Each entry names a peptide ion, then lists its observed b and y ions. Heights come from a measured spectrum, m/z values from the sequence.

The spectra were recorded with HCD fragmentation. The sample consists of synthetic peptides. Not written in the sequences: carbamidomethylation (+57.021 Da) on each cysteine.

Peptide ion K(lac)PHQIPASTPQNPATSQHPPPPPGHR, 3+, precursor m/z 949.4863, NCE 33
149.592 73 b2^2+
175.119 19 y1
298.176 8 b2
379.209 27 y7^2+
427.735 16 y8^2+
435.235 7 b3
563.294 17 b4
660.358 18 y6
676.378 26 b5
757.410 18 y7
854.463 100 y8
907.956 14 y17^2+
991.522 9 y9
1086.041 40 y21^2+
1142.577 11 b21^2+
1142.583 11 y22^2+
1206.612 8 y23^2+
1206.613 8 y11
1475.750 14 y14

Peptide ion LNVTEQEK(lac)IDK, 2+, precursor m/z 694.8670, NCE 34
147.113 6 y1
228.134 100 b2
262.140 16 y2
327.203 10 b3
375.224 11 y3
416.724 1 y6^2+
428.250 4 b4
531.769 1 y8^2+
557.293 1 b5
575.340 20 y4
581.304 1 y9^2+
638.325 1 y10^2+
685.352 1 b6
704.383 15 y5
832.441 19 y6
961.484 35 y7
1014.510 1 b8
1062.531 79 y8
1127.594 1 b9
1161.600 33 y9
1275.643 8 y10

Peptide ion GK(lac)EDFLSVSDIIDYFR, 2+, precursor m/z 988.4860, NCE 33
175.119 24 y1
258.145 44 b2
322.187 9 y2
387.187 14 b3
485.251 60 y3
502.214 9 b4
600.278 17 y4
649.283 5 b5
713.362 13 y5
762.367 2 b6
826.446 42 y6
849.399 1 b7
901.430 1 b15^2+
941.473 13 y7
948.467 1 b8
1028.505 60 y8
1127.573 33 y9
1214.605 100 y10
1327.689 43 y11
1376.694 1 b12
1474.758 18 y12
1589.785 14 y13
1718.827 10 y14

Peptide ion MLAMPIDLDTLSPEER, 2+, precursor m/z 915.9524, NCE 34
175.119 17 y1
245.132 53 b2
304.162 9 y2
316.169 75 b3
447.209 1 b4
530.257 14 y4
544.262 1 b5
617.289 16 y5
692.851 5 y12^2+
730.373 8 y6
758.372 1 y13^2+
831.421 31 y7
946.448 19 y8
1059.532 22 y9
1174.559 30 y10
1287.643 12 y11
1384.695 100 y12
1515.736 6 y13
1586.773 9 y14

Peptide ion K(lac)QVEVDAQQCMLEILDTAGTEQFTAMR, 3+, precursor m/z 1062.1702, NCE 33
175.119 23 y1
306.159 10 y2
329.182 34 b2
377.189 13 y6^2+
377.197 13 y3
421.716 5 b7^2+
428.250 24 b3
478.244 15 y4
485.746 5 b8^2+
549.775 12 b9^2+
557.293 18 b4
625.313 12 y5
656.361 23 b5
753.371 24 y6
771.388 17 b6
842.425 12 b7
882.414 19 y7
970.484 20 b8
983.461 17 y8
1040.483 100 y9
1098.543 15 b9
1111.520 35 y10
1212.568 31 y11
1327.595 47 y12
1440.679 26 y13
1553.763 10 y14
1682.805 6 y15

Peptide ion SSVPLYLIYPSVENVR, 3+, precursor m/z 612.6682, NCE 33
175.071 4 b2
175.119 8 y1
259.140 3 y4^2+
274.140 1 b3
274.187 3 y2
388.230 7 y3
400.717 31 y7^2+
482.248 3 y8^2+
484.277 1 b5
517.273 10 y4
616.341 13 y5
647.340 4 b6
703.373 31 y6
760.424 2 b7
800.426 100 y7
873.508 1 b8
963.489 32 y8
1076.573 13 y9
1189.658 7 y10
1352.721 6 y11

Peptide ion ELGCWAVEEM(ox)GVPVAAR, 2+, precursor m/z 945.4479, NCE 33
175.119 21 y1
243.134 14 b2
246.156 5 y2
317.193 12 y3
513.314 100 y5
612.383 5 y6
669.404 21 y7
816.440 11 y8
1074.525 44 y10
1173.593 27 y11
1244.630 25 y12
1430.710 13 y13